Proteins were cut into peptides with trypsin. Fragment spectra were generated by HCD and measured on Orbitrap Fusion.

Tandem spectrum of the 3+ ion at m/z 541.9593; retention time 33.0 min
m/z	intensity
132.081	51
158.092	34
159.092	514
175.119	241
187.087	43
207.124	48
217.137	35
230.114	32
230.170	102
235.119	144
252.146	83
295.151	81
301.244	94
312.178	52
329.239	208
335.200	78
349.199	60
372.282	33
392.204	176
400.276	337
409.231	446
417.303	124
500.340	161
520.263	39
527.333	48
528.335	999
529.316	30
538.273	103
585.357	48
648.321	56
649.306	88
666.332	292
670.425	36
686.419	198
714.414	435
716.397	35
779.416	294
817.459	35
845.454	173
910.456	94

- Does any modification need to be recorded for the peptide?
  Yes, a TMT 6/10/11-plex tag on the N-terminus.

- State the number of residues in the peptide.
  Its length is 11 residues.

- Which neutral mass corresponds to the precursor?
  Subtract 1.00728 from the m/z and multiply the result by 3: 1622.856 Da.

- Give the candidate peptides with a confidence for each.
  [TMT6plex]-VAQWMIQEPHR 0.99

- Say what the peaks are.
  158.09 -> y1-NH3; 159.09 -> immonium W; 175.12 -> y1; 207.12 -> internal PH-CO; 230.17 -> intact tag; 235.12 -> internal PH; 295.15 -> y2-NH3; 301.24 -> a1; 312.18 -> y2; 329.24 -> b1; 372.28 -> a2; 392.20 -> y3-NH3; 400.28 -> b2; 409.23 -> y3; 500.34 -> a3; 520.26 -> y4-H2O; 528.34 -> b3; 538.27 -> y4; 648.32 -> y10++; 649.31 -> y5-NH3; 666.33 -> y5; 686.42 -> a4; 714.41 -> b4; 779.42 -> y6; 817.46 -> a5; 845.45 -> b5; 910.46 -> y7

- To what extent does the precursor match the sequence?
  A theoretical m/z of 541.9591 puts the error at +0.4 ppm.

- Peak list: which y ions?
  y1, y2, y3, y4, y5, y6, y7 and y10.

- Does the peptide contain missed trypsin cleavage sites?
  None present.

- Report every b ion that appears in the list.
  b1, b2, b3, b4 and b5.